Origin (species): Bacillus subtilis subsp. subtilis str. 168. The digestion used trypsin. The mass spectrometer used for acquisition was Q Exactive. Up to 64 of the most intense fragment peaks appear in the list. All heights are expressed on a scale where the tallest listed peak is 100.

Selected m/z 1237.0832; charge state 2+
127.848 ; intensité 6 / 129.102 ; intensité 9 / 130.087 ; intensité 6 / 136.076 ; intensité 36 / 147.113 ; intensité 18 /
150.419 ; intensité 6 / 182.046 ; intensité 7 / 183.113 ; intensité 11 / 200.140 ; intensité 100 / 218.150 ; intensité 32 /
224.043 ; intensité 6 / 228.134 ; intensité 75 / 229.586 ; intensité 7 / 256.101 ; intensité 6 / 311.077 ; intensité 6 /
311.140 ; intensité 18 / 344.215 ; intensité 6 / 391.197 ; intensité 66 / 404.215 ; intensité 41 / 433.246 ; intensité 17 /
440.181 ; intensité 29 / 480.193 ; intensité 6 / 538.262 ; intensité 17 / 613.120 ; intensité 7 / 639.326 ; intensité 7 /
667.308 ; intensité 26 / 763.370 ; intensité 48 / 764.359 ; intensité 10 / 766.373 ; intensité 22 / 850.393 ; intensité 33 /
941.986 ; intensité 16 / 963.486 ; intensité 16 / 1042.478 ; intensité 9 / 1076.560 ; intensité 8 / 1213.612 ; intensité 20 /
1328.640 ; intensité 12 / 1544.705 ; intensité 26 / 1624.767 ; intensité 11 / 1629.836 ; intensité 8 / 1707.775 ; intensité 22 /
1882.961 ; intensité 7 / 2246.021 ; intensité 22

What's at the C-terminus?
Lysine, K.

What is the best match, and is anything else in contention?
NIYFEVYTDDHLLSPFDGEAK (0.99)

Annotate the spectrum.
mz,ion
129.102,y1-H2O
130.087,y1-NH3
136.076,imm. Y
147.113,y1
200.140,a2
218.150,y2
228.134,b2
311.140,internal-YF
391.197,b3
404.215,y4
440.181,internal-YFE
538.262,b4
667.308,b5
763.370,y7
764.359,y14-NH3^2+
766.373,b6
850.393,y8
963.486,y9
1076.560,y10
1213.612,y11
1328.640,y12
1544.705,y14
1707.775,y15
2246.021,y19

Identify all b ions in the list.
b2, b3, b4, b5 and b6.

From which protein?
5-amino-6-(5-phospho-D-ribitylamino)uracil phosphatase YwtE (ywtE, P96741), residues 96 to 116.